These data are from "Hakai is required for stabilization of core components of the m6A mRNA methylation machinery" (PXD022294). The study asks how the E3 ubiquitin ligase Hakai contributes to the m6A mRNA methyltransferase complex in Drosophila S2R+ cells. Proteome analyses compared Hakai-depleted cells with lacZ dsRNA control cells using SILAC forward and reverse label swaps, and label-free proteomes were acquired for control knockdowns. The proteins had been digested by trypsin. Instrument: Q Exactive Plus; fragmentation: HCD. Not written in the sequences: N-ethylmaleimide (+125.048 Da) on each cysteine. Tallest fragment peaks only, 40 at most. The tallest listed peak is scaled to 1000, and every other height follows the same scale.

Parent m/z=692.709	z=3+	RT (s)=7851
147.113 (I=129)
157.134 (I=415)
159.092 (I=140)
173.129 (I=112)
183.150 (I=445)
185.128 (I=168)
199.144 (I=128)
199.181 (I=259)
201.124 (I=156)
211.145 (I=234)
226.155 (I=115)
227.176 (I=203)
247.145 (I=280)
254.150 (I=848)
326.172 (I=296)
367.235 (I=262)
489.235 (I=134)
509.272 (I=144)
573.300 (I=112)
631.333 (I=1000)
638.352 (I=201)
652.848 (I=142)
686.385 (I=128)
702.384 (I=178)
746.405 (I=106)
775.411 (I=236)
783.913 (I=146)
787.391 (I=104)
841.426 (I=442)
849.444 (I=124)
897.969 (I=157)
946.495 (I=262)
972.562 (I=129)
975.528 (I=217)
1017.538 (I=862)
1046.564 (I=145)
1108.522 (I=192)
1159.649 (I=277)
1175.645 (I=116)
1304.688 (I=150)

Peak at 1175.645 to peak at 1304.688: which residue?
They sit 129.043 apart, and that matches glutamate (E) (residue mass 129.043).

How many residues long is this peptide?
It has 19 residues.

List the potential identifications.
AIPLDYVETVTVHGVTAYK 99%

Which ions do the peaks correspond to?
147.113 y1+; 157.134 a2+; 185.128 b2+; 326.172 PLD internal; 489.235 PLDY internal; 631.333 y17+++; 638.352 y6+; 652.848 y12++; 702.384 y13++; 775.411 y7+; 783.913 y14++; 841.426 y15++; 897.969 y16++; 946.495 y17++; 975.528 y9+; 1175.645 y11+; 1304.688 y12+